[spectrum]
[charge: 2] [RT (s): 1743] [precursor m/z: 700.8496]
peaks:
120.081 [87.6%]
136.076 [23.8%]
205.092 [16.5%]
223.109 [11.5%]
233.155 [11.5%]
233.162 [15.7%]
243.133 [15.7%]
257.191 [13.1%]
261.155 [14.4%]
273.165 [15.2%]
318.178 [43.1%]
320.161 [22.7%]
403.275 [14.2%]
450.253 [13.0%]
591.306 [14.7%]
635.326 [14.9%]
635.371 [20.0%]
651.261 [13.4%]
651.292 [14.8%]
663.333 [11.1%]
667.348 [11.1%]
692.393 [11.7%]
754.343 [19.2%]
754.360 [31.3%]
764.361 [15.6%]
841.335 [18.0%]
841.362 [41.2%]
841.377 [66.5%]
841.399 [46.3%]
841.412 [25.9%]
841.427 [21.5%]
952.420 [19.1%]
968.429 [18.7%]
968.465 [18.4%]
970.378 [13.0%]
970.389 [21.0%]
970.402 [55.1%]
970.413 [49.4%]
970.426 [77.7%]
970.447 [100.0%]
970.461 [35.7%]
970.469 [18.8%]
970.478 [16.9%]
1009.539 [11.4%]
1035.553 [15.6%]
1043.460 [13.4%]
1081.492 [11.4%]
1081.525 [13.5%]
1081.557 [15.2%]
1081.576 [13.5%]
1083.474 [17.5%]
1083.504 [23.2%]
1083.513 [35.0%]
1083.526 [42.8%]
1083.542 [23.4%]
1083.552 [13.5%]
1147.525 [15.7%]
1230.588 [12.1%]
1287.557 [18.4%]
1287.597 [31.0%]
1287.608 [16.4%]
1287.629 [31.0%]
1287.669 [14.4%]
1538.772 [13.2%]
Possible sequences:
#1 IGFIESYRDPFG (near certain, 99%)
Monoisotopic mass: 1399.6772 Da
Error: +5.3 ppm
Backbone bonds with an ion: 10 of 11
Source protein: Dipeptidyl peptidase 3 (DPP3, Q9NY33)
Protein's organism: Homo sapiens
Annotated peaks:
y2 223.109
y3 320.161
y5 591.306
y6 754.360
y7 841.377
y8 970.426
y9 1083.513
y10 1230.588
y11 1287.597
b3 318.178
b9 1081.525
b11++ 663.333
y8-H2O 952.420
immonium F 120.081
immonium Y 136.076

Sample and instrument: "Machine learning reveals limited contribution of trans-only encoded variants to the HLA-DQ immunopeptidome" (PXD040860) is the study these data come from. The sample material stems from Homo sapiens. Sample conditions: run type: fraction series; strain: IHW09004; material: HLA-homozygous B lymphoblastoid cells; medium: RPMI with 15% fetal bovine serum and sodium pyruvate; extract: HLA-DQ-bound peptides (SPVL3 antibody affinity eluate); fraction: RP-HPLC fraction 24. Peptides analyzed as is, no protease digest. MS instrument: TripleTOF 5600.